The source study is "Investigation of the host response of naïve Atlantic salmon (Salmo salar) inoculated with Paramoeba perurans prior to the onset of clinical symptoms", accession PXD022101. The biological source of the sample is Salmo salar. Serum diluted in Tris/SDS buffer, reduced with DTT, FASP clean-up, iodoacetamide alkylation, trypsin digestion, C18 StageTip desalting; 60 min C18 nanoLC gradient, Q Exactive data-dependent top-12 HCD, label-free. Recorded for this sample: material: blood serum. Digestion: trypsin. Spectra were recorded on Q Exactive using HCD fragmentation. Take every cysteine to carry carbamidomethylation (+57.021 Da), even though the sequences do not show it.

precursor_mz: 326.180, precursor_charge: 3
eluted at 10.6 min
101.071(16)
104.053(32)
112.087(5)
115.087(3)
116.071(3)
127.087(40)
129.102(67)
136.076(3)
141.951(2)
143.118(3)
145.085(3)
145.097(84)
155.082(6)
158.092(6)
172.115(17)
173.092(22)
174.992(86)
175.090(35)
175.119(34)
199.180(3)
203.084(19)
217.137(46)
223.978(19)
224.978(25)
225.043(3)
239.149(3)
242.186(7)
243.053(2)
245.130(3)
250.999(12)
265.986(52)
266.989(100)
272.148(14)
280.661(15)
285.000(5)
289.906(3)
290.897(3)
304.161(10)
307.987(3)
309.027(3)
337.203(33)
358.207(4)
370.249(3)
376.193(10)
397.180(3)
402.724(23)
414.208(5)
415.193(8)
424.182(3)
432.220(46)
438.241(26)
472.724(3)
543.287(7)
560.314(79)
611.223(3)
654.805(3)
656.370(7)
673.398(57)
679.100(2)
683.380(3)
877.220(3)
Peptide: TAMLKQER
Posterior probability: 0.99
Protein: Fibrinogen beta chain (LOC106578170, A0A1S3NAJ7) | Measured neutral mass: 975.518 Da
Assignments: 101.071 is immonium Q | 104.053 is immonium M | 112.087 is immonium R-17 | 145.097 is a2 | 155.082 is b2-18 | 158.092 is y1-17 | 173.092 is b2 | 175.090 is AM-28 internal | 175.119 is y1 | 203.084 is AM internal | 217.137 is ML-28 internal | 242.186 is LK internal | 245.130 is ML internal | 272.148 is y4-17^2 | 280.661 is y4^2 | 304.161 is y2 | 337.203 is y5^2 | 402.724 is y6^2 | 414.208 is y3-18 | 415.193 is y3-17 | 432.220 is y3 | 438.241 is y7^2 | 543.287 is y4-17 | 560.314 is y4 | 656.370 is y5-17 | 673.398 is y5